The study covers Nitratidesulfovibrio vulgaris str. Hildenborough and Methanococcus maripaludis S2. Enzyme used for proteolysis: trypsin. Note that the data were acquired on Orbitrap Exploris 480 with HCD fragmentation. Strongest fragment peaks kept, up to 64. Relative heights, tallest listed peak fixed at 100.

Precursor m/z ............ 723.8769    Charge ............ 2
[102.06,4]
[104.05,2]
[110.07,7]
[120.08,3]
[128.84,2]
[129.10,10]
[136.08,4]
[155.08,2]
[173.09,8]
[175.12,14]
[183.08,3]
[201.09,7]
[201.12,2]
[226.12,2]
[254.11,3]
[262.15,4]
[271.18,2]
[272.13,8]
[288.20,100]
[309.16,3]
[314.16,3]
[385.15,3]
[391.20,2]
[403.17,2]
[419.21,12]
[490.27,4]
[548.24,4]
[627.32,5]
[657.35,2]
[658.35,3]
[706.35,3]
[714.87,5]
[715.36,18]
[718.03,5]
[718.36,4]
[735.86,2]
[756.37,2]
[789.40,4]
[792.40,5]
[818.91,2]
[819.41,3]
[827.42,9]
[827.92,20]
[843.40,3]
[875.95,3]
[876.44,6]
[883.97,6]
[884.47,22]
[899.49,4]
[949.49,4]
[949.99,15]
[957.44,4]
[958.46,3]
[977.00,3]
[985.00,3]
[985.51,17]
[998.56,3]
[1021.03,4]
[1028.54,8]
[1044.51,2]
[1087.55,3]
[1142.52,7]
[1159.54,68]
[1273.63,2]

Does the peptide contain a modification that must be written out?
The answer is no.

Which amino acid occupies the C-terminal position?
R (arginine).

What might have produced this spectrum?
RFDEAGISPADIR
Estimated confidence: 0.99

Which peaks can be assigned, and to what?
imm. E 102.06, imm. F 120.08, y(1) 175.12, IS internal 201.12, y(2)-NH3 271.18, y(2) 288.20, b(3) 419.21, b(4) 548.24, y(6) 658.35, prec-H2O++ 714.87, prec-NH3++ 715.36, b(7) 789.40, b(8) 876.44, y(9) 899.49, y(10) 1028.54, b(10) 1044.51, b(11)-NH3 1142.52, b(11) 1159.54
Probable second peptide in the scan: EAAMIALRENINSEHVESR (3+), giving b(2) 201.09, y(2) 262.15, b(3) 272.13, y(3) 391.20, b(4) 403.17, y(4) 490.27, y(5) 627.32, y(6) 756.37, y(7) 843.40, y(8) 957.44